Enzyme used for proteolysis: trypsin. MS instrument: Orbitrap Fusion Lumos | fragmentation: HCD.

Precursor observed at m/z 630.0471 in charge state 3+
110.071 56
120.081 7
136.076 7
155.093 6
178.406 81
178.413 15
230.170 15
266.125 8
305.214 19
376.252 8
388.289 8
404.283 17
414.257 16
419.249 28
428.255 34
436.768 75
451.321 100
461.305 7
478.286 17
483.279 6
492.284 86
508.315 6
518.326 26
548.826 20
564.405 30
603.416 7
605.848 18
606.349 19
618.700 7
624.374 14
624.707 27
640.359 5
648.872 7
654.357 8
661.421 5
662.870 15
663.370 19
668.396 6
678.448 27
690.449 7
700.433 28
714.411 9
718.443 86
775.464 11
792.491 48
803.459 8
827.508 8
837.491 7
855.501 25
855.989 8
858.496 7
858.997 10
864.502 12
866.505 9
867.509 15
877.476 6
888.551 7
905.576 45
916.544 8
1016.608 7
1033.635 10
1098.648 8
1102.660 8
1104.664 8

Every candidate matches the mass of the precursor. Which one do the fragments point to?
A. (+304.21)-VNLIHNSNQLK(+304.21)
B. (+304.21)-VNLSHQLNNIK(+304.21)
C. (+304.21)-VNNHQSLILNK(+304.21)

(+304.21)-VNLSHQLNNIK(+304.21), labeled B. Totals of matched b and y ions: 5 for A, 15 for B and 5 for C.

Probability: 0.99
Fragment ions: 110.07 [immonium H] | 266.13 [HQ internal] | 305.21 [cleaved tag] | 404.28 [b1] | 419.25 [b5-H2O 2+] | 428.26 [b5 2+] | 451.32 [y1] | 483.28 [b6-H2O 2+] | 492.28 [b6 2+] | 518.33 [b2] | 548.83 [b7 2+] | 564.41 [y2] | 603.42 [a3] | 605.85 [b8 2+] | 606.35 [b8 2+ isotope] | 624.37 [prec-NH3 3+] | 624.71 [prec-NH3 3+ isotope] | 654.36 [b9-NH3 2+] | 661.42 [y3-NH3] | 662.87 [b9 2+] | 663.37 [b9 2+ isotope] | 678.45 [y3] | 690.45 [a4] | 700.43 [b4-H2O] | 718.44 [b4] | 775.46 [y4-NH3] | 792.49 [y4] | 827.51 [a5] | 837.49 [b5-H2O] | 855.50 [b5] | 888.55 [y5-NH3] | 905.58 [y5] | 1016.61 [y6-NH3] | 1033.64 [y6]